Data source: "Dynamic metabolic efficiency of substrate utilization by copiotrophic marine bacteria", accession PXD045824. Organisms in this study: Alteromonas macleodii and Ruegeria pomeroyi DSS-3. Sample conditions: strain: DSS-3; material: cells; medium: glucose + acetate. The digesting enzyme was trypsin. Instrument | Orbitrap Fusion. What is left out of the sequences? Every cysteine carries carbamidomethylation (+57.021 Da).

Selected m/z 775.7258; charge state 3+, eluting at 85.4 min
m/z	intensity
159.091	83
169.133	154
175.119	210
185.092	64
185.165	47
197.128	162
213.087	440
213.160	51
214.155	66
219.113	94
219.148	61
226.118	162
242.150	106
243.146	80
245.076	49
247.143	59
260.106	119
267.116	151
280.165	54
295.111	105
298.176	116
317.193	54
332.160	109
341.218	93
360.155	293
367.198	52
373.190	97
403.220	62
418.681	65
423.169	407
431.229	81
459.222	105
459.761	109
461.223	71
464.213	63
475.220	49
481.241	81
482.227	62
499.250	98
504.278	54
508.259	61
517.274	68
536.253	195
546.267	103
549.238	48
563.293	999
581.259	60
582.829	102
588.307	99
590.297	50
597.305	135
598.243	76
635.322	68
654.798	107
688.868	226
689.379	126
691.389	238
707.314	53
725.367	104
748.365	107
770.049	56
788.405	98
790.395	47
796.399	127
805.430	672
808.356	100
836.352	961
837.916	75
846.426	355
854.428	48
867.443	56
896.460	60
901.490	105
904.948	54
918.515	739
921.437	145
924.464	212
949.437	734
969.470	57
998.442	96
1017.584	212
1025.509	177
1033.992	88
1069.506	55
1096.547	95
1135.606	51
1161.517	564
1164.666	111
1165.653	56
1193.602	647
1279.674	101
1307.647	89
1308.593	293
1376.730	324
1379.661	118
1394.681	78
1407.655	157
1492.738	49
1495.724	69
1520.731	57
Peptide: YNRDGTEIPDFVLNKPQYR
P(correct): 99%
Other contenders: none in contention
Modified residues: none
Precursor error: +0.3 ppm
Intensity explained: 60%
Bond coverage: 12 of 18
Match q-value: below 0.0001
Protein match: 3-isopropylmalate dehydratase small subunit (leuD, Q5LX07)
Observed mass: 2324.156 Da
Ions assigned:
  175.119 y(1)
  185.092 int. PD-CO
  185.165 int. VL-CO
  213.087 int. PD
  213.160 int. VL
  219.148 int. FV-CO
  226.118 int. PQ
  243.146 int. NK
  247.143 int. FV
  260.106 b(2)-H2O
  360.155 int. PDF
  403.220 y(6)²⁺
  418.681 b(7)²⁺
  459.222 int. PDFV
  459.761 y(7)²⁺
  475.220 b(8)²⁺
  546.267 y(4)-NH3
  549.238 b(4)
  563.293 y(4)
  581.259 b(10)²⁺
  582.829 y(9)²⁺
  654.798 b(11)²⁺
  688.868 y(11)²⁺
  691.389 y(5)
  707.314 b(6)
  770.049 parent-NH3³⁺
  788.405 y(6)-NH3
  805.430 y(6)
  808.356 a(7)
  836.352 b(7)
  901.490 y(7)-NH3
  918.515 y(7)
  921.437 a(8)
  949.437 b(8)
  1017.584 y(8)
  1161.517 b(10)
  1279.674 y(10)
  1308.593 b(11)
  1376.730 y(11)
  1379.661 a(12)
  1407.655 b(12)
  1492.738 a(13)
  1520.731 b(13)
Probably mixed in: YMQLVPVTSNPATGAAHAAEAAR (3+), giving b(2) 295.111, y(3) 317.193, b(3) 423.169, y(5) 517.274, b(4) 536.253, y(6) 588.307, b(5) 635.322, y(7) 725.367, y(9) 867.443, y(10) 924.464, y(11) 1025.509, y(12) 1096.547, y(13) 1193.602, y(14) 1307.647, y(15) 1394.681, y(16) 1495.724